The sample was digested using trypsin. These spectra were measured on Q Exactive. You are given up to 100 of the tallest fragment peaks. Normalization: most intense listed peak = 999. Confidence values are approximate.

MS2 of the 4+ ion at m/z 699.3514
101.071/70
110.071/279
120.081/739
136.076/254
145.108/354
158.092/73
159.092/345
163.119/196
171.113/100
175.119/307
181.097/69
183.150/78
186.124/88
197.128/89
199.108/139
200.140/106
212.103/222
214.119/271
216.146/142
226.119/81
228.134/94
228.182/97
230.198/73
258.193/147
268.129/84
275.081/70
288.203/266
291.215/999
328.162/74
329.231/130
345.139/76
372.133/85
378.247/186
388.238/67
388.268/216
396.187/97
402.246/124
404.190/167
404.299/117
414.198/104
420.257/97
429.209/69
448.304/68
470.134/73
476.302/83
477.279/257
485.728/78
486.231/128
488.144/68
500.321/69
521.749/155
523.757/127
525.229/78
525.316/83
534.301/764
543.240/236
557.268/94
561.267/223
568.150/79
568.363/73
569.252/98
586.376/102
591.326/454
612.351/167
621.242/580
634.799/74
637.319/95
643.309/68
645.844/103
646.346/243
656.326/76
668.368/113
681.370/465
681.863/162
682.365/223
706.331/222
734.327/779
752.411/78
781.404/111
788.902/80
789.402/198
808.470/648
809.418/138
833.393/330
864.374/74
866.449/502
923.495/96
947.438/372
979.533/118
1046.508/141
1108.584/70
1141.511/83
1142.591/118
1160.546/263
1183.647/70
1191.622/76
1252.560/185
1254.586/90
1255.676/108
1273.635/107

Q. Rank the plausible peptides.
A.
- [+144.1021]-GSDC[+57.0215]GIVNVNIPTSGAEIGGAFGGEK[+144.1021] [0.99]

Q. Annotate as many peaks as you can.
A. 120.081 [imm(F)] | 145.108 [cleaved tag] | 228.134 [internal IGG] | 291.215 [y1] | 328.162 [internal NVN] | 345.139 [internal SGAE] | 402.246 [y2-H2O] | 404.190 [b3] | 414.198 [internal PTSGA] | 420.257 [y2] | 477.279 [y3] | 534.301 [y4] | 543.240 [internal PTSGAE] | 621.242 [b5] | 681.370 [y5] | 706.331 [a6] | 734.327 [b6] | 752.411 [y6] | 833.393 [b7] | 866.449 [y8] | 947.438 [b8] | 979.533 [y9] | 1046.508 [b9] | 1108.584 [y10] | 1160.546 [b10] | 1273.635 [b11]

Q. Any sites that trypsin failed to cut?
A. Missed sites: 0.